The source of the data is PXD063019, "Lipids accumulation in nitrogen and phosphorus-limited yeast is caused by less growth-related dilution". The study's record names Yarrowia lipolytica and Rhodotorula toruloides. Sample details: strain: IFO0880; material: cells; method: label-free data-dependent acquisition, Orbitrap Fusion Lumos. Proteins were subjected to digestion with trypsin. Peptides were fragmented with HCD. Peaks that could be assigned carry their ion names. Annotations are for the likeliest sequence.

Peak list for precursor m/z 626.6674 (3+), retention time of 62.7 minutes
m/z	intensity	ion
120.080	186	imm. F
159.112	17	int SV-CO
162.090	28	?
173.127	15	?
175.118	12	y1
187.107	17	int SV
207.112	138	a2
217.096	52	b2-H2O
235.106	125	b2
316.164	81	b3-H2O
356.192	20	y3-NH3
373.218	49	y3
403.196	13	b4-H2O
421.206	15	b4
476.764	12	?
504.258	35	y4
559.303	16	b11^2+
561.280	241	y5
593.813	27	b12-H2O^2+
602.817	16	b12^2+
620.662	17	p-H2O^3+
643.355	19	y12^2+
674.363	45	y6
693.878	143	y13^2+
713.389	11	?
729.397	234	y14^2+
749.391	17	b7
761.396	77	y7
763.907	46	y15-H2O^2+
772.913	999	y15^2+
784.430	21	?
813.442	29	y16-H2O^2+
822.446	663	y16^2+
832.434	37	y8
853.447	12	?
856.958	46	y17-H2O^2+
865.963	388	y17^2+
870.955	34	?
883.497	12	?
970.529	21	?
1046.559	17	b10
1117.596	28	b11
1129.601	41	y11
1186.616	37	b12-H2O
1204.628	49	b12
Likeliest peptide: FSVSATRPSLASIGMPTR
Certainty: firm, 99%
Next best: none
Elemental formula: C81H136N24O25S | Calculated monoisotopic mass: 1876.9829 Da | Explained intensity: 96% | Bond coverage: 14 of 17 | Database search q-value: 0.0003